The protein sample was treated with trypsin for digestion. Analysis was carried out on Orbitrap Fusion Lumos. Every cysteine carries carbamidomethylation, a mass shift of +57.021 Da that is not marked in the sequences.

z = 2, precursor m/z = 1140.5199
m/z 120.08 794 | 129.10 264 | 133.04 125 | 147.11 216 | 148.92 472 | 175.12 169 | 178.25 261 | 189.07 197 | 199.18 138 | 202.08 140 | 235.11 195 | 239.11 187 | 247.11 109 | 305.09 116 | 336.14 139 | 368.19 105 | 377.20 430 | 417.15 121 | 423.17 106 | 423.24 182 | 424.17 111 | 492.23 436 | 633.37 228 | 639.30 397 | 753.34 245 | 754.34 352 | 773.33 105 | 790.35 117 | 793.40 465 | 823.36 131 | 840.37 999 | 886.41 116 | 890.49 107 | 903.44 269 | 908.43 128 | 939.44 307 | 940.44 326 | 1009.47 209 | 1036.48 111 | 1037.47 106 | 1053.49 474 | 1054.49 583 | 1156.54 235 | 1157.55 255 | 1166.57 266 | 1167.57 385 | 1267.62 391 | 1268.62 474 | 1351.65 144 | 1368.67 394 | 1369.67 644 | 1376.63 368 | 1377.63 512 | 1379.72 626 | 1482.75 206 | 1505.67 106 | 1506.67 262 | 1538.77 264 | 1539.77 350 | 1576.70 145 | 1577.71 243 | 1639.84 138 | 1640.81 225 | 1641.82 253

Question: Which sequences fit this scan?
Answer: LIDSQM(+15.99)AEGYFTDCPITFR
Probability correct: 0.99

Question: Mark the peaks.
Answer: 175.12 = y_1, 423.24 = y_3, 633.37 = y_5, 793.40 = y_6, 908.43 = y_7, 1009.47 = y_8, 1156.54 = y_9, 1376.63 = y_11, 1505.67 = y_12, 753.34 = y_12++, 1576.70 = y_13, 886.41 = b_8-H2O, 199.18 = a_2, 120.08 = Imm-F, 133.04 = Imm-C(cam), 1157.55 = y_9 M+1, 1377.63 = y_11 M+1, 1577.71 = y_13 M+1
Likely interfering peptide: GMFSGCTGLTTLNVSNFDTEK (2+, m/z 1140.02): 147.11 = y_1, 189.07 = b_2, 336.14 = b_3, 377.20 = y_3, 423.17 = b_4, 492.23 = y_4, 639.30 = y_5, 840.37 = y_7, 939.44 = y_8, 1053.49 = y_9, 1166.57 = y_10, 1267.62 = y_11, 1368.67 = y_12, 1538.77 = y_14